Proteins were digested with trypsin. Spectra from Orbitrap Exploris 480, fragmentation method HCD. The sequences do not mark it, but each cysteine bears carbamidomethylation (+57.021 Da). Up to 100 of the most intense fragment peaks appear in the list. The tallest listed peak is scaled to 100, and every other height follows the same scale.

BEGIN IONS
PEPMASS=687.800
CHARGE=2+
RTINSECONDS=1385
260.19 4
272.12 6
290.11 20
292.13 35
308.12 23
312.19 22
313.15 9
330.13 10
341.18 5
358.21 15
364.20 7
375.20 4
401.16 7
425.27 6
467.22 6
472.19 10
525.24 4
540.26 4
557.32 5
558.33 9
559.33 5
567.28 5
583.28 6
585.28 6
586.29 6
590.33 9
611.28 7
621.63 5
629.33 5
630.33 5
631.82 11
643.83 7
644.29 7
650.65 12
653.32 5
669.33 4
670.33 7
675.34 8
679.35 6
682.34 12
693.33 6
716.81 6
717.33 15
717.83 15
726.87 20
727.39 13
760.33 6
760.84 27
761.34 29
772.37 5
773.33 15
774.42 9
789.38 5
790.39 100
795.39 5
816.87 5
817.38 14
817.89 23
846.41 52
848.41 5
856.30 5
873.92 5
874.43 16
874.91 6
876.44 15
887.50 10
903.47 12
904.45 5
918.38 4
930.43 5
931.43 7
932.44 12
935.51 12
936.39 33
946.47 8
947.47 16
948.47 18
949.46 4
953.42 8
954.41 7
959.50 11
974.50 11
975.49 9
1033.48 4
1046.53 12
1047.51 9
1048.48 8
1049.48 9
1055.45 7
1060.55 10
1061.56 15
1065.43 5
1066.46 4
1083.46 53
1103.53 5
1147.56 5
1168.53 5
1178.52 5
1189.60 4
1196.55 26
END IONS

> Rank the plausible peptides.
KVEDGDEYFIC
Confidence in the match: 0.99
Close rivals: none close

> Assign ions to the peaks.
292.13	y2
644.29	b6
773.33	b7
918.38	b8-H2O
936.39	b8
1083.46	b9
1196.55	b10